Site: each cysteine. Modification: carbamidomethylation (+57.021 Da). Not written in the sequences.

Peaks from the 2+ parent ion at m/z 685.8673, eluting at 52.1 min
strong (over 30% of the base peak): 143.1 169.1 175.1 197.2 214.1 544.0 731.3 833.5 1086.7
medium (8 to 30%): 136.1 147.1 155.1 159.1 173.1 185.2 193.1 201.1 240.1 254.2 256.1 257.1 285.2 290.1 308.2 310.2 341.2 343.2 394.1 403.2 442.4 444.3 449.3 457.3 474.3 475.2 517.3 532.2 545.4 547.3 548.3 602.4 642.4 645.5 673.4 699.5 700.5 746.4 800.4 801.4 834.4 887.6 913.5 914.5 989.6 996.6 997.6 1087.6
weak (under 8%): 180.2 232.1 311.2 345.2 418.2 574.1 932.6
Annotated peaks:
175.1,y1
290.1,y2
403.2,y3
532.2,y4
645.5,y5
746.4,y6
833.5,y7
932.6,y8
989.6,y9
1086.7,y10
544.0,y10^2
143.1,b2
214.1,b3
285.2,b4
834.4,y7 isotope
1087.6,y10 isotope
Plausible peptides:
1) AAAAPGVSTLELDR: 99%
Mods: none
Explained intensity: 43%
Species: Mycolicibacterium smegmatis
Residues the ladder does not order: none

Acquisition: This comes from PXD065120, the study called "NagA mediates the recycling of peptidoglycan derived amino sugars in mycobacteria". Material from Mycolicibacterium smegmatis was analysed. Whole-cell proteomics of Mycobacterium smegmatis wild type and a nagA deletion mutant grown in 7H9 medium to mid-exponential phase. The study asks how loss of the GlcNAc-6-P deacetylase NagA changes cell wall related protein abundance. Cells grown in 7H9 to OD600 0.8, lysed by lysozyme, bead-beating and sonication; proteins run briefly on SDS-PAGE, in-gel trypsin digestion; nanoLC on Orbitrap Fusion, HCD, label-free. Sample conditions: material: whole cells; medium: Middlebrook 7H9; time: mid-exponential phase (OD600 0.8); genotype: wild type. The protease used was trypsin. Data were collected on Orbitrap Fusion. Expect fragment mass errors of up to 0.5 m/z.